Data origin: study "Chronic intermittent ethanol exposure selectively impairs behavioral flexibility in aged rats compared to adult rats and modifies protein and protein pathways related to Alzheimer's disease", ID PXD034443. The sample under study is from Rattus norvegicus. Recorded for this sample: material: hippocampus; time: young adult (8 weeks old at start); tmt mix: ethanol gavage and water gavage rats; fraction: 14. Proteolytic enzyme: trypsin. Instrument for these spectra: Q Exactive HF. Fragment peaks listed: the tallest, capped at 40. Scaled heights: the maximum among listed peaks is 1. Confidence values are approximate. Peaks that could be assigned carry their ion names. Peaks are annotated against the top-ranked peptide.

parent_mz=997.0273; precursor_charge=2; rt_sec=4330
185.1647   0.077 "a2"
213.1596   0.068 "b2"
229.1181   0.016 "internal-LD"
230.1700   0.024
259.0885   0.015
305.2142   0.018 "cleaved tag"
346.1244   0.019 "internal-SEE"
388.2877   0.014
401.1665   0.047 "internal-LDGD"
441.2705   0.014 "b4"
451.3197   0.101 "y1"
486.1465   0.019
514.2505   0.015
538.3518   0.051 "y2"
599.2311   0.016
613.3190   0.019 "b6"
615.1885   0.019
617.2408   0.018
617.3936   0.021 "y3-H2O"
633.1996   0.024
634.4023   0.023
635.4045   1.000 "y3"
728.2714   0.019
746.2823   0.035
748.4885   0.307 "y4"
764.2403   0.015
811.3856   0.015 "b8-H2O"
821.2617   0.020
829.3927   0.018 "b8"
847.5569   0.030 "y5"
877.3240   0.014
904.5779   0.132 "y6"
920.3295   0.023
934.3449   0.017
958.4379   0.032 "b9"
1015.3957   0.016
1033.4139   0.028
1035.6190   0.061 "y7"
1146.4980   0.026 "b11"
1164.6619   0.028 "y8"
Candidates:
- VILDGDSEEMGVIPSK[TMTpro] (99%)
Modified residues: a TMTpro tag on K16; Chemical formula: C80[13C]7H146N18[15N]2O30S; Mass error: -0.5 ppm; Protein match: Disks large homolog 2 (Dlg2, Q63622); Position in protein: 584-599; Species: Rattus norvegicus; Observed mass: 1992.040 Da; Order taken from the database: V1-I2, L3-D4, G5-D6, S7-E8